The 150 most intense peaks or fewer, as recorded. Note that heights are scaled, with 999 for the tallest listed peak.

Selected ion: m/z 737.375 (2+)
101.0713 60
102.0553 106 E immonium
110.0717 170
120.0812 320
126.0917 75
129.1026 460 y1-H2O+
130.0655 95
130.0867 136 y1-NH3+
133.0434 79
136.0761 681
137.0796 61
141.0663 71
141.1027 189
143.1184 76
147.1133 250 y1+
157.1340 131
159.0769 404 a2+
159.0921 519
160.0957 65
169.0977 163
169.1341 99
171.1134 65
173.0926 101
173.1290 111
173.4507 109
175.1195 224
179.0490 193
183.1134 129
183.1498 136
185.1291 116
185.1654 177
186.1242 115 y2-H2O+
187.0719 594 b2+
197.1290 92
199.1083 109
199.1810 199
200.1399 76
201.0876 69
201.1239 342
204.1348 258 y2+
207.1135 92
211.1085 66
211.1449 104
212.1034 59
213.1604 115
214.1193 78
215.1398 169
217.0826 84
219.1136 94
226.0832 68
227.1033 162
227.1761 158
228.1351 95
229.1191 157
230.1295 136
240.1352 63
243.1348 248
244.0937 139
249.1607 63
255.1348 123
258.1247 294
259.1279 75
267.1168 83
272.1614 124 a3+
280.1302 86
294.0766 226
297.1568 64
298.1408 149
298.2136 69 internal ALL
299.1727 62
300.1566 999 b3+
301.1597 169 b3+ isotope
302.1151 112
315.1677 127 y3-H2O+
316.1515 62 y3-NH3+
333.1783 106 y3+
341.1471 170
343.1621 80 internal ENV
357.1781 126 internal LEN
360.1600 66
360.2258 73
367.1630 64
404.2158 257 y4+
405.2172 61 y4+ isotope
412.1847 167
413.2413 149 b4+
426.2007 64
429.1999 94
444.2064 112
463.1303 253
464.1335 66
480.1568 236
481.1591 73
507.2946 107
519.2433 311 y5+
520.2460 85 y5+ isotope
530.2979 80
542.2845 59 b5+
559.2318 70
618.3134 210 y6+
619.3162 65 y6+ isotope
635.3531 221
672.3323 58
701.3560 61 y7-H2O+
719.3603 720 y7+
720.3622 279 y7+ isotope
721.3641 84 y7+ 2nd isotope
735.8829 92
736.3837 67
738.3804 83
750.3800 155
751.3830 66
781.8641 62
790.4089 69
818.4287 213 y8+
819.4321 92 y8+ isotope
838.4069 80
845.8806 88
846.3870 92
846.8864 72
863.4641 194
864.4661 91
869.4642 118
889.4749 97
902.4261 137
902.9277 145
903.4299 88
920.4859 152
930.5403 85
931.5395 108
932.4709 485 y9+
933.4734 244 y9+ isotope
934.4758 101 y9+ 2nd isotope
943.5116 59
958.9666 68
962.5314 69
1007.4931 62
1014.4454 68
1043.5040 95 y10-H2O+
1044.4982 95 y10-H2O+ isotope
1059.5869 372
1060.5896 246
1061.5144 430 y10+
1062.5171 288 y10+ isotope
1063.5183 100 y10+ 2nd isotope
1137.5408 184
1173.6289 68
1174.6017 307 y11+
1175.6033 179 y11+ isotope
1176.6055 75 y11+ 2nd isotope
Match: DALLENVTVDAEGK
Probability correct: 0.99
PTMs: none | Elemental formula: C62H104N16O25 | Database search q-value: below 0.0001 | Observed mass: 1472.735 Da | Order not shown by the fragments: D1-A2

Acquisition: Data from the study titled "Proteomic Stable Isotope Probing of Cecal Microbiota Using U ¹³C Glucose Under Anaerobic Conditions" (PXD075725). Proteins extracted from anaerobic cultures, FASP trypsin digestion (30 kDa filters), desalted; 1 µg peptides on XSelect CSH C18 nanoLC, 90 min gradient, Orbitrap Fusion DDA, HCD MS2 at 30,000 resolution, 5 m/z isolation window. Sample conditions: organism: mouse cecal microbiota; treatment: 100% U-13C glucose labelling; medium: deoxygenated M9 medium with 0.3 g/L sodium thioglycolate; setting: anaerobic incubation. The protein sample was treated with trypsin for digestion. Measured on Orbitrap Fusion Lumos (HCD).